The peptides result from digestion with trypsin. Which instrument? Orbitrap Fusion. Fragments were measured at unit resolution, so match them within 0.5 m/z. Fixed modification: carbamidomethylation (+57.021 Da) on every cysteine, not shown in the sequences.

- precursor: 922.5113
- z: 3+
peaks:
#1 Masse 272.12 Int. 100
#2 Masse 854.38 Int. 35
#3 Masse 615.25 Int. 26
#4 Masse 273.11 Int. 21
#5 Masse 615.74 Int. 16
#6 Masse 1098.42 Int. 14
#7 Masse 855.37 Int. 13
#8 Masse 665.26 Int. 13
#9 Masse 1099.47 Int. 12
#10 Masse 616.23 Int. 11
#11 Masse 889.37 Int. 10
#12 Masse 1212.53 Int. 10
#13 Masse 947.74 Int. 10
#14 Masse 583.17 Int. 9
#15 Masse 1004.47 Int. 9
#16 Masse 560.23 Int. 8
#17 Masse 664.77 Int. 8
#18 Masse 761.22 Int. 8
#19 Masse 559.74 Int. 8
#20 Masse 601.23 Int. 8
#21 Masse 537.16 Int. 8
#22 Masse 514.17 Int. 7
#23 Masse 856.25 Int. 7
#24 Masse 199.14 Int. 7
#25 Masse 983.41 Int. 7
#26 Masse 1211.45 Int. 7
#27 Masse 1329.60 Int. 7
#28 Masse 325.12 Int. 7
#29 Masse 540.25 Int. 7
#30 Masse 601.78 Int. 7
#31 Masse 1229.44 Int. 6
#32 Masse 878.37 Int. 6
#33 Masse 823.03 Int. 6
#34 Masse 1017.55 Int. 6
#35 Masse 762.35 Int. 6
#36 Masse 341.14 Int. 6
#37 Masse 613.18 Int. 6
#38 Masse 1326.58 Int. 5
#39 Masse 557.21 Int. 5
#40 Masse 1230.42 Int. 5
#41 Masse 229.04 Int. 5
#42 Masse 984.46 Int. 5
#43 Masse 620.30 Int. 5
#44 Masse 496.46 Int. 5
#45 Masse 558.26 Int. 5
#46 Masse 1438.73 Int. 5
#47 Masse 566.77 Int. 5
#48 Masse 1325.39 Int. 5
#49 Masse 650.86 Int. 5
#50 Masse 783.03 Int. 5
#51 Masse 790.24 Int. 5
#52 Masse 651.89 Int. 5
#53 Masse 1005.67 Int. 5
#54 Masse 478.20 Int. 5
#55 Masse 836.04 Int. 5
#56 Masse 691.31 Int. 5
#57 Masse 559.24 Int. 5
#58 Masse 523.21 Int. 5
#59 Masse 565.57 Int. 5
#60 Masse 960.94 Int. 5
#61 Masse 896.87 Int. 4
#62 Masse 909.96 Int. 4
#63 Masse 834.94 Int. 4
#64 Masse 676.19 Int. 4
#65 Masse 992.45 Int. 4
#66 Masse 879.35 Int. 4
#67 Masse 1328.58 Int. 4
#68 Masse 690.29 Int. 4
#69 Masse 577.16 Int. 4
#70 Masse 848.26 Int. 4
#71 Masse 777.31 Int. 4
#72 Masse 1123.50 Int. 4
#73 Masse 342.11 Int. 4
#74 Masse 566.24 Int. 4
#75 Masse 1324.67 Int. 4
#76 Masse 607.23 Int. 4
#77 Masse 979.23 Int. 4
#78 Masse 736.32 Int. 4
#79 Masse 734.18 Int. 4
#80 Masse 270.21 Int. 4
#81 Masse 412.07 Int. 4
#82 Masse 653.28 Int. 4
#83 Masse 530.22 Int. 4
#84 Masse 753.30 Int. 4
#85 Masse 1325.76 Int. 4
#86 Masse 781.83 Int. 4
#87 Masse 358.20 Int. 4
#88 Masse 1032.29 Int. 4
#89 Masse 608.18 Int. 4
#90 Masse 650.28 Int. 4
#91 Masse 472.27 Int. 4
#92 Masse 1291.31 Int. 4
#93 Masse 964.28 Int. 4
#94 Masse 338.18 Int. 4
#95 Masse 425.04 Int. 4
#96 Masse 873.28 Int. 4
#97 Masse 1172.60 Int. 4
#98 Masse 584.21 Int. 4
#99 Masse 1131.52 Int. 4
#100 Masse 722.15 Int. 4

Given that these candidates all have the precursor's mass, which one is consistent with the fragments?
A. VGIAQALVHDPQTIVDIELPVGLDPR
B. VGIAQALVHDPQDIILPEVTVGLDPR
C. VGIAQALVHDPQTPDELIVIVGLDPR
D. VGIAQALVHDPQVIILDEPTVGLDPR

D, i.e. VGIAQALVHDPQVIILDEPTVGLDPR. Matched b and y ions per candidate: 12 for A, 11 for B, 11 for C and 18 for D.

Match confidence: 0.99
Peak assignments: 272.12 y2+; 557.21 y5+; 854.38 y8+; 983.41 y9+; 1098.42 y10+; 1211.45 y11+; 1324.67 y12+; 341.14 b4+; 540.25 b6+; 653.28 b7+; 889.37 b9+; 1004.47 b10+; 615.25 b12++; 1328.58 b13+; 665.26 b13++; 523.21 b6-NH3+; 1212.53 b12-NH3+; 947.74 b18-H2O++ or b18-NH3++; 855.37 y8+ isotope; 984.46 y9+ isotope; 1099.47 y10+ isotope